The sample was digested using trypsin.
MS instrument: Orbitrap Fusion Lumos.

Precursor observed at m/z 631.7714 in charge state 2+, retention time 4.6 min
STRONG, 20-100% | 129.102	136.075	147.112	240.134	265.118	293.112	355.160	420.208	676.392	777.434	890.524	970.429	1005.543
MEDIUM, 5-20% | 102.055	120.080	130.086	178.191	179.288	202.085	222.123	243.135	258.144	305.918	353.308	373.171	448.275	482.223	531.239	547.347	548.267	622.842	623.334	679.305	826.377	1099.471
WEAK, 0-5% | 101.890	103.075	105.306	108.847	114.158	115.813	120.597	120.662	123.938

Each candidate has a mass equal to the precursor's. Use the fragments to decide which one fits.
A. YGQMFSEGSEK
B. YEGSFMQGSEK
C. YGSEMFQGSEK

B (YEGSFMQGSEK). The b and y ions that match come to 3 for A, 8 for B and 5 for C.

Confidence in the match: confident
What each peak is: y1 +K at 147.112, y4 +GSE at 420.208, y5 +Q at 548.267, y6 +M at 679.305, y7 +F at 826.377, y9 +GS at 970.429, y10 +E at 1099.471, b2 +YE at 293.112, y1-H2O at 129.102, y1-NH3 at 130.086, y2-H2O at 258.144, y5-NH3 at 531.239, a2 at 265.118, E immonium at 102.055, F immonium at 120.080, Y immonium at 136.075